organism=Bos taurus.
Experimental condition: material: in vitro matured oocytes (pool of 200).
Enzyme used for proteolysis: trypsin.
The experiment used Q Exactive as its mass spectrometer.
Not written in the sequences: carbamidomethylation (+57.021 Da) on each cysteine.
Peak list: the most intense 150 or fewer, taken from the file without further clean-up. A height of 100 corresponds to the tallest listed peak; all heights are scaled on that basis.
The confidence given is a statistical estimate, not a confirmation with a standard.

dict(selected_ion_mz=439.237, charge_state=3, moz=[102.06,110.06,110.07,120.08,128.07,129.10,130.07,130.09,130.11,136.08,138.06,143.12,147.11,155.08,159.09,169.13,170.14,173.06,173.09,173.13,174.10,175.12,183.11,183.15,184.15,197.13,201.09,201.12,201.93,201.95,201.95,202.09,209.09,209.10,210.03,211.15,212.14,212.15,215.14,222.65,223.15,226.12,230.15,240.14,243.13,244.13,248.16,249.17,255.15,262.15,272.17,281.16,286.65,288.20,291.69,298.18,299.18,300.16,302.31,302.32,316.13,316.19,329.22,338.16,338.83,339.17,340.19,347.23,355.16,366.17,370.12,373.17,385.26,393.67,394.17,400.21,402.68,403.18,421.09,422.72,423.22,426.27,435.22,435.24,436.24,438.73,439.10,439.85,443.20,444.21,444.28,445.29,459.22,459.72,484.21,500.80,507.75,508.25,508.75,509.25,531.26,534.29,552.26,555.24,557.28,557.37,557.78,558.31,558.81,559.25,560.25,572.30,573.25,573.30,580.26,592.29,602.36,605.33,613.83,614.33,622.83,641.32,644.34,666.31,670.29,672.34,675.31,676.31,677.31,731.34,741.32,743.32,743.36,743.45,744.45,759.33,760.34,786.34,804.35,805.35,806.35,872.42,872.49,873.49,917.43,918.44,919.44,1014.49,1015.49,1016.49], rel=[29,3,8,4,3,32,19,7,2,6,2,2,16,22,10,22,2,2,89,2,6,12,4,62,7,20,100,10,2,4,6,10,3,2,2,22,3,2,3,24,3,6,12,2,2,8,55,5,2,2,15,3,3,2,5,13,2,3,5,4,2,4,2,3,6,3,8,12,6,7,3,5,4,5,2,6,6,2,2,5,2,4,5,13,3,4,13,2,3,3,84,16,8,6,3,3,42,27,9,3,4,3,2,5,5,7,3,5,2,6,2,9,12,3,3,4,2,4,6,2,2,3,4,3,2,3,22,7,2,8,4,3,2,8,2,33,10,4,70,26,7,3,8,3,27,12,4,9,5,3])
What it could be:
#1 AEDKEWLPVTK, 0.99
Chemical formula: C60H94N14O19
Intensity explained: 56%
Cleavages seen: 10 of 10
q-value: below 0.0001
Precursor neutral mass: 1314.689 Da
Fragment annotation:
147.11  y1
248.16  y2
347.23  y3
444.28  y4
222.65  y4(2+)
557.37  y5
743.45  y6
872.49  y7
500.80  y8(2+)
558.31  y9(2+)
622.83  y10(2+)
201.09  b2
444.21  b4
573.25  b5
759.33  b6
872.42  b7
129.10  y1-H2O
130.09  y1-NH3
230.15  y2-H2O
329.22  y3-H2O
426.27  y4-H2O
613.83  y10-H2O(2+)
555.24  b5-H2O
741.32  b6-H2O
173.09  a2
731.34  a6
169.13  internal-PV-CO
173.13  internal-VT-CO
183.11  internal-VT-H2O
183.15  internal-LP-CO
197.13  internal-PV
201.12  internal-VT
211.15  internal-LP
244.13  internal-DK
298.18  internal-PVT
316.13  internal-EW
355.16  internal-EDK-H2O
373.17  internal-EDK
559.25  internal-DKEW
102.06  imm(E)
159.09  imm(W)
130.11  y1-H2O iso1
170.14  internal-PV-CO iso1
174.10  a2 iso1
184.15  internal-LP-CO iso1
212.15  internal-LP iso1
223.15  y4(2+) iso1
249.17  y2 iso1
299.18  internal-PVT iso1
445.29  y4 iso1
558.81  y9(2+) iso1
560.25  internal-DKEW iso1
614.33  y10-H2O(2+) iso1
744.45  y6 iso1
760.34  b6 iso1
873.49  y7 iso1